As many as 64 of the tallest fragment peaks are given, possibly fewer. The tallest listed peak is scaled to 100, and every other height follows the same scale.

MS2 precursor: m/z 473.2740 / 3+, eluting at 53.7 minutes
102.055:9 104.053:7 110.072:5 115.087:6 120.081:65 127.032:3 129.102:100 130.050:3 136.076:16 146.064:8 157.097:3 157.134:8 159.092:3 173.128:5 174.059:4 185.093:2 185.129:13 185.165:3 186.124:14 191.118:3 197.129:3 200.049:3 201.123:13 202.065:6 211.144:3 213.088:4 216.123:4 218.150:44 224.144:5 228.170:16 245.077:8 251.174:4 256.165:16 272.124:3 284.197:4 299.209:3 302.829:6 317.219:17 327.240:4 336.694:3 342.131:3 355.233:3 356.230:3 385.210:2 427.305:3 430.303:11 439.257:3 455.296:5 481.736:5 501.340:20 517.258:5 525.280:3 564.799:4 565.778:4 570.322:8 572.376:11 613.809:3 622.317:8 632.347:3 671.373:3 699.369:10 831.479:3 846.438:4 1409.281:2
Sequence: GKIGVDEFAALVKA 99%
Modified residues: none | Elemental formula: C65H108N16O19 | Monoisotopic mass: 1416.7977 Da | Error: +1.8 ppm | Bond coverage: 11 of 13 | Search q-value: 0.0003 | Observed mass: 1416.800 Da | Order not shown by the fragments: G1-K2, K13-A14
Peak annotations:
- 102.055: imm(E)
- 120.081: imm(F)
- 129.102: GV-CO internal
- 157.097: GV internal
- 157.134: AL-CO internal
- 185.129: AL internal
- 186.124: b2
- 201.123: y2-NH3
- 218.150: y2
- 228.170: VK internal
- 245.077: DE internal
- 251.174: y5++
- 256.165: AAL internal
- 272.124: GVD internal
- 284.197: ALV internal
- 299.209: b3
- 317.219: y3
- 355.233: AALV internal
- 356.230: b4
- 385.210: IGVD internal
- 427.305: a5
- 430.303: y4
- 455.296: b5
- 501.340: y5
- 570.322: b6
- 572.376: y6
- 671.373: a7
- 699.369: b7
- 846.438: b8

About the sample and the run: The specimen is from Siniperca chuatsi. Fish homogenised in 0.01 M HCl, ethanol precipitation of protein, desalting, lyophilisation, Oasis HLB and MCX cleanup; Easy-nLC 1200 C18 90 min gradient, Q Exactive HF-X positive mode, m/z 350-1500, data-dependent top-20 MS/MS. Conditions of this sample: material: fermented fish (Chouguiyu); treatment: spontaneous fermentation; time: 8 days fermentation; extract: peptide extract (0.01 M HCl, ethanol deproteinised). No digest: the peptides were measured without adding a protease. Fragmentation mode: HCD.